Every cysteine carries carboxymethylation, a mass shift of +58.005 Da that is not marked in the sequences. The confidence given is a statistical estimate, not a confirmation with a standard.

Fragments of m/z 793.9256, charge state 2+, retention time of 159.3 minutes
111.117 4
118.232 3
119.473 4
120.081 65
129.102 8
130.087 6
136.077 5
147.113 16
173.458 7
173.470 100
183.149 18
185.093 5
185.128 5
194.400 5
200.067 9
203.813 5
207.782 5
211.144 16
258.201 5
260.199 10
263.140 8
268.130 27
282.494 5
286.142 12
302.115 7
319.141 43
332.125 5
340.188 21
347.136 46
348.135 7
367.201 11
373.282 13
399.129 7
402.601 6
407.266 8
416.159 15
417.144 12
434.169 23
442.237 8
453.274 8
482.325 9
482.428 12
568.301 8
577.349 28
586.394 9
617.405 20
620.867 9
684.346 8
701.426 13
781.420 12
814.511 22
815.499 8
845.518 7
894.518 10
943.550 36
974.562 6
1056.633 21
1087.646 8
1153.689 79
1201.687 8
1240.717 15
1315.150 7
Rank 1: [Formyl]-GNFSPLELDNVLLK
Reliability: probable, 85%
Share of listed intensity explained: 61%
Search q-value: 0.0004
Taxon: Homo sapiens
Observed mass: 1585.837 Da
Order taken from the database: G1-N2, N10-V11
Peak assignments: y1+ at 147.113; y2+ at 260.199; y3+ at 373.282; y5+ at 586.394; y6+ at 701.426; y7+ at 814.511; y8+ at 943.550; y9+ at 1056.633; y10+ at 1153.689; y10++ at 577.349; y11+ at 1240.717; y11++ at 620.867; b2+ at 200.067; b3+ at 347.136; b4+ at 434.169; y1-H2O+ at 129.102; y1-NH3+ at 130.087; b4-H2O+ at 416.159; b4-NH3+ at 417.144; a3+ at 319.141; internal PL-CO at 183.149; internal SP at 185.093; internal PL at 211.144; internal PLE at 340.188; internal PLEL at 453.274; internal PLELD at 568.301; imm F at 120.081

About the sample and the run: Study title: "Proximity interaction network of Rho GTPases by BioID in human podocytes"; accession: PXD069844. Material from Homo sapiens was analysed. The sample: material: immortalized podocytes, streptavidin pulldown; treatment: BioID bait Rac1; genotype: nucleotide-free mutant. The protease used was trypsin. Instrument | Orbitrap Fusion.